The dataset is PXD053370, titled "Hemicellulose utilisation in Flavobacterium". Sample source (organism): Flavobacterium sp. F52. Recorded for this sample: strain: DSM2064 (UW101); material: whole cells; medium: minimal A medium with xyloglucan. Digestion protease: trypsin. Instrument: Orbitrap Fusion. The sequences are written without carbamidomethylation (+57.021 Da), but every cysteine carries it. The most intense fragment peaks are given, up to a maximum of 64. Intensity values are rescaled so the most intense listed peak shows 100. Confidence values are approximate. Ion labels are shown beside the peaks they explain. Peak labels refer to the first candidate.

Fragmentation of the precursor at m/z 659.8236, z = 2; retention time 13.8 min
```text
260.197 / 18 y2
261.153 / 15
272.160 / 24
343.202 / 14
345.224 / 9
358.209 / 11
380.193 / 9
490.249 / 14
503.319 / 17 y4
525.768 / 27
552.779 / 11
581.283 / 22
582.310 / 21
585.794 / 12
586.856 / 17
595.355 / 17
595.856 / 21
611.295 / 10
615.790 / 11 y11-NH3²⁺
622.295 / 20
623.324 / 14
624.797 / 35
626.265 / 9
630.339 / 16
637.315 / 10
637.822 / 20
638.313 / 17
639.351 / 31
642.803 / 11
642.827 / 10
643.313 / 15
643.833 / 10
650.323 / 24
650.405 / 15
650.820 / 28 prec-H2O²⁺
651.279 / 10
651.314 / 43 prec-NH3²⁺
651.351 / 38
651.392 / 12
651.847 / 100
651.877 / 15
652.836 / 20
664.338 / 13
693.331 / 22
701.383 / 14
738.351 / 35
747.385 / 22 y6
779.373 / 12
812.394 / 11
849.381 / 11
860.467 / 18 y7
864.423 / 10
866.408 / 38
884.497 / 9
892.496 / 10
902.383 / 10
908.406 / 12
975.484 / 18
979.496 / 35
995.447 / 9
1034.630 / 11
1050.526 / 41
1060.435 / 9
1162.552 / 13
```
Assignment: ASGENLEDKDIK [highly likely, 90%]
Calculated monoisotopic mass: 1317.6412 Da
Mass error: -6.5 ppm
Matched intensity: 13%
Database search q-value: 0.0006
Precursor neutral mass: 1317.633 Da
Order taken from the database: A1-N5, E7-D8, K9-D10, I11-K12